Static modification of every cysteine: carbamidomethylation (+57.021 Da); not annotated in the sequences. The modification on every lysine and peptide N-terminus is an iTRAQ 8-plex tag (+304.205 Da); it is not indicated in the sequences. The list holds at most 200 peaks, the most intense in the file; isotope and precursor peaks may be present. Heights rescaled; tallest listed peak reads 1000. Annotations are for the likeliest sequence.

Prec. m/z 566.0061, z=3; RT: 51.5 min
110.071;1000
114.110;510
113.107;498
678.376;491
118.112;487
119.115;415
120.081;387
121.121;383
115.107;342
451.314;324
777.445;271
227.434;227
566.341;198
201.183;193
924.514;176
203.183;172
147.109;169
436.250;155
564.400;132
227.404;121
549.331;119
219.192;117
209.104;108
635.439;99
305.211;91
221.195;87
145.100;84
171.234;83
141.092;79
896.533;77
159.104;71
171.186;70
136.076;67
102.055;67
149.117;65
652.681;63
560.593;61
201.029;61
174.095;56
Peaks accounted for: 102.055 = E immonium, 110.071 = H immonium, 113.107 = tag reporter, 114.110 = tag reporter, 115.107 = tag reporter, 118.112 = tag reporter, 119.115 = tag reporter, 121.121 = tag reporter, 209.104 = int. HA, 305.211 = whole tag, 436.250 = b1, 451.314 = y1, 549.331 = b2, 564.400 = y2, 635.439 = y3, 678.376 = b3, 777.445 = b4, 924.514 = b5
Sequence: MLEVFHAIK (confident, 99%)
Mods: only the fixed ones
Chemical formula: C65[13C]14H130N18[15N]2O18S
Calculated mass: 1695.0003 Da
Error: -2.3 ppm
Bonds covered: 8 of 8
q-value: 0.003
Observed mass: 1694.996 Da

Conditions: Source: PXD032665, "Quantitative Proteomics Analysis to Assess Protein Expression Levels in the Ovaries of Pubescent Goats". The sample material stems from Capra hircus. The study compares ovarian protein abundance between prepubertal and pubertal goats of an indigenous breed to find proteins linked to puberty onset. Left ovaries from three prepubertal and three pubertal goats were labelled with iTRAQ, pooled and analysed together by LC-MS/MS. Sample conditions: strain: Anhui white goat; material: ovary; itraq mix: prepubertal and pubertal ovaries. The protease used was trypsin. Instrument used: Q Exactive HF.